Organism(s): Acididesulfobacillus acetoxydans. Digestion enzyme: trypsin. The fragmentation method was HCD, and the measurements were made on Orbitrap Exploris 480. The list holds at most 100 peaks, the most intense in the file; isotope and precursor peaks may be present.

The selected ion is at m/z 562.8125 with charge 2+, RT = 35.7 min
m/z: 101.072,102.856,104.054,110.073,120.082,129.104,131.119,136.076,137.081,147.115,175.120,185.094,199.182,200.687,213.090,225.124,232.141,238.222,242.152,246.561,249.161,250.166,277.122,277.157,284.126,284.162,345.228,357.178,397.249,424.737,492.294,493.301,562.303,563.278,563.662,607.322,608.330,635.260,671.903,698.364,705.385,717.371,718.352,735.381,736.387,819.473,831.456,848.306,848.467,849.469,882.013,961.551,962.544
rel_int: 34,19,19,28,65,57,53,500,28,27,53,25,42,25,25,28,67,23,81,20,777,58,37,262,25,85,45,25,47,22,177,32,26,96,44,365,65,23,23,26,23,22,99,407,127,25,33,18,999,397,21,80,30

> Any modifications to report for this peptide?
Nope.

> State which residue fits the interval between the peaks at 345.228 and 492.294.
They sit 147.066 apart, and that matches phenylalanine (F) (residue mass 147.068).

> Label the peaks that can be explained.
y1 +R 175.120 | y2 +G 232.141 | y3 +L 345.228 | y4 +F 492.294 | y5 +D 607.322 | y6 +Q 735.381 | y7 +L 848.467 | y7^2 424.737 | y8 +I 961.551 | b2 +YI 277.157 | y6-18 717.371 | y6-17 718.352 | a2 249.161 | int(LQ) 242.152 | int(LQD) 357.178 | immonium Q 101.072 | immonium F 120.082 | immonium Y 136.076 | immonium Y isotope 137.081 | a2 isotope 250.166 | y4 isotope 493.301 | y5 isotope 608.330 | y6 isotope 736.387 | y7 isotope 849.469

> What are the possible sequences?
YILQDFLGR, very high, 99%

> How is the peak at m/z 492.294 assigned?
The peak at m/z 492.294 is assigned to y4, which represents the last 4 residues (FLGR), charge 1+.